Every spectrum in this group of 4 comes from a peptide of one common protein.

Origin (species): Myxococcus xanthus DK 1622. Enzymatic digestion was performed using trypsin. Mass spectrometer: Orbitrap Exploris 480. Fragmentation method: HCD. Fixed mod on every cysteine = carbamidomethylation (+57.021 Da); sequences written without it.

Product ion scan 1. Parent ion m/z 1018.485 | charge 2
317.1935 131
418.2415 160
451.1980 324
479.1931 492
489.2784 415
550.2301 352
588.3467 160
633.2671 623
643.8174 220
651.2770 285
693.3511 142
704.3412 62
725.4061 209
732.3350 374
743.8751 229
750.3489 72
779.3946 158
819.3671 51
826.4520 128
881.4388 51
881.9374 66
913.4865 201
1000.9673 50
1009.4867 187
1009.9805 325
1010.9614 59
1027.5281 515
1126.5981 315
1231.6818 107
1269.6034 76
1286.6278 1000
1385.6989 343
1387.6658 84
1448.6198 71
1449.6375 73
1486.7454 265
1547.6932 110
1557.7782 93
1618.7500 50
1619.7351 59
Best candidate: (-17.03)-QYGFATVCVNSTHVATAAR
Est. probability: 0.99
Matched peaks:
317.1935 131 = y3
418.2415 160 = y4
451.1980 324 = a4
479.1931 492 = b4
489.2784 415 = y5
550.2301 352 = b5
588.3467 160 = y6
633.2671 623 = b6-H2O
643.8174 220 = y12^2
651.2770 285 = b6
693.3511 142 = y13^2
704.3412 62 = ?
725.4061 209 = y7
732.3350 374 = b7-H2O
743.8751 229 = y14^2
750.3489 72 = b7
779.3946 158 = y15^2
819.3671 51 = ?
826.4520 128 = y8
881.4388 51 = y17^2
881.9374 66 = y17^2 iso1
913.4865 201 = y9
1000.9673 50 = ?
1009.4867 187 = precursor-H2O^2
1009.9805 325 = precursor-NH3^2
1010.9614 59 = ?
1027.5281 515 = y10
1126.5981 315 = y11
1231.6818 107 = ?
1269.6034 76 = y12-NH3
1286.6278 1000 = y12
1385.6989 343 = y13
1387.6658 84 = ?
1448.6198 71 = b13
1449.6375 73 = ?
1486.7454 265 = y14
1547.6932 110 = b14
1557.7782 93 = y15
1618.7500 50 = ?
1619.7351 59 = ?

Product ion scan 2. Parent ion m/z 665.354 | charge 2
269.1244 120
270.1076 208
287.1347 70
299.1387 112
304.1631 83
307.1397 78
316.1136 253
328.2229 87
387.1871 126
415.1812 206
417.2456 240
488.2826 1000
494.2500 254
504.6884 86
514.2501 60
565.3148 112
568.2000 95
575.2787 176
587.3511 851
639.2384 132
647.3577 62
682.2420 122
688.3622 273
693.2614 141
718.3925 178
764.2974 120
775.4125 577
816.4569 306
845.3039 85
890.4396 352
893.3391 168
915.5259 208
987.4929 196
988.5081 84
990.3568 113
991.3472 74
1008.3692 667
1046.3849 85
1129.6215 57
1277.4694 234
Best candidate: AEDVVKLAEEAR
Est. probability: 0.99
Matched peaks:
269.1244 120 = ?
270.1076 208 = ?
287.1347 70 = ?
299.1387 112 = ?
304.1631 83 = ?
307.1397 78 = ?
316.1136 253 = b3
328.2229 87 = ?
387.1871 126 = a4
415.1812 206 = b4
417.2456 240 = ?
488.2826 1000 = ?
494.2500 254 = ?
504.6884 86 = ?
514.2501 60 = b5
565.3148 112 = y10^2
568.2000 95 = ?
575.2787 176 = y5
587.3511 851 = ?
639.2384 132 = ?
647.3577 62 = ?
682.2420 122 = ?
688.3622 273 = y6
693.2614 141 = ?
718.3925 178 = ?
764.2974 120 = ?
775.4125 577 = ?
816.4569 306 = y7
845.3039 85 = ?
890.4396 352 = ?
893.3391 168 = ?
915.5259 208 = y8
987.4929 196 = ?
988.5081 84 = ?
990.3568 113 = ?
991.3472 74 = ?
1008.3692 667 = ?
1046.3849 85 = ?
1129.6215 57 = y10
1277.4694 234 = ?
Probably co-isolated: YYNHDAEDPDGMVALER/3 at m/z 665.62, with y2 304.16, y3 417.25, y4 488.28, y5 587.35, b5 693.26, y6 718.39, b6 764.30, y7 775.41, y8 890.44, b7 893.34, y9 987.49, b8 1008.37, b11 1277.47

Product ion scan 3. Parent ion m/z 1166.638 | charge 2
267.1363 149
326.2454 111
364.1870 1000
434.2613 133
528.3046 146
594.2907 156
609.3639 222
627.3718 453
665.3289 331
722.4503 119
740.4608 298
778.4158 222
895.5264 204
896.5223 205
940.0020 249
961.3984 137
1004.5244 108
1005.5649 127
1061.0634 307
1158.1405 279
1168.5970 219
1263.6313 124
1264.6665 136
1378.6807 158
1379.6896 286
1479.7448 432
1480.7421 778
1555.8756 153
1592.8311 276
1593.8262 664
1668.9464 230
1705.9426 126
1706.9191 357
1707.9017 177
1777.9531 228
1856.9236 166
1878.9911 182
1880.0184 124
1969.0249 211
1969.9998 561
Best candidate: VILETALLTDEEKVIACSLSK
Est. probability: 0.99
Matched peaks:
267.1363 149 = ?
326.2454 111 = b3
364.1870 1000 = ?
434.2613 133 = y4
528.3046 146 = ?
594.2907 156 = y5
609.3639 222 = b6-H2O
627.3718 453 = b6
665.3289 331 = y6
722.4503 119 = b7-H2O
740.4608 298 = b7
778.4158 222 = y7
895.5264 204 = ?
896.5223 205 = ?
940.0020 249 = ?
961.3984 137 = ?
1004.5244 108 = ?
1005.5649 127 = y9
1061.0634 307 = ?
1158.1405 279 = precursor-NH3^2
1168.5970 219 = ?
1263.6313 124 = ?
1264.6665 136 = ?
1378.6807 158 = y12
1379.6896 286 = ?
1479.7448 432 = y13
1480.7421 778 = ?
1555.8756 153 = ?
1592.8311 276 = y14
1593.8262 664 = ?
1668.9464 230 = ?
1705.9426 126 = ?
1706.9191 357 = ?
1707.9017 177 = ?
1777.9531 228 = ?
1856.9236 166 = ?
1878.9911 182 = ?
1880.0184 124 = ?
1969.0249 211 = b18-NH3
1969.9998 561 = ?

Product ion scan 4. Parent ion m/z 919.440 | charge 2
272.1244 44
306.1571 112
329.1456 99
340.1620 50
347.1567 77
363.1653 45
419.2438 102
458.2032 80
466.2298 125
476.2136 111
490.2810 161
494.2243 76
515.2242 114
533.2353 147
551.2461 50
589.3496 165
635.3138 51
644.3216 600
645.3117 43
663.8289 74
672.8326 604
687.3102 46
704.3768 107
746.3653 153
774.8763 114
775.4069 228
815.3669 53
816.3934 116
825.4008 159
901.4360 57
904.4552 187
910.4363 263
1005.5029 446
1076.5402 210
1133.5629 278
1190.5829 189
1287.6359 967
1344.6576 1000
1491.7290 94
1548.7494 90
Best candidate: TSTGFGPGGATEADVALMR
Est. probability: 0.99
Matched peaks:
272.1244 44 = b3-H2O
306.1571 112 = y2
329.1456 99 = b4-H2O
340.1620 50 = ?
347.1567 77 = b4
363.1653 45 = internal-TGFG
419.2438 102 = y3
458.2032 80 = ?
466.2298 125 = a5
476.2136 111 = b5-H2O
490.2810 161 = y4
494.2243 76 = b5
515.2242 114 = ?
533.2353 147 = b6-H2O
551.2461 50 = b6
589.3496 165 = y5
635.3138 51 = y13-H2O^2
644.3216 600 = y13^2
645.3117 43 = ?
663.8289 74 = y14-H2O^2
672.8326 604 = y14^2
687.3102 46 = b8-H2O
704.3768 107 = y6
746.3653 153 = y15^2
774.8763 114 = y16^2
775.4069 228 = y7
815.3669 53 = b10-H2O
816.3934 116 = y17-H2O^2
825.4008 159 = y17^2
901.4360 57 = ?
904.4552 187 = y8
910.4363 263 = precursor-H2O^2
1005.5029 446 = y9
1076.5402 210 = y10
1133.5629 278 = y11
1190.5829 189 = y12
1287.6359 967 = y13
1344.6576 1000 = y14
1491.7290 94 = y15
1548.7494 90 = y16

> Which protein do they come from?
Deoxyribose-phosphate aldolase (deoC, Q1D0G6).

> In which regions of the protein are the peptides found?
AEDVVKLAEEAR (25-36), QYGFATVCVNSTHVATAAR (37-55), VILETALLTDEEKVIACSLSK (130-150), TSTGFGPGGATEADVALMR (159-177).

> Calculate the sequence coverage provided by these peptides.
That is 71 of 227 residues, so 31%.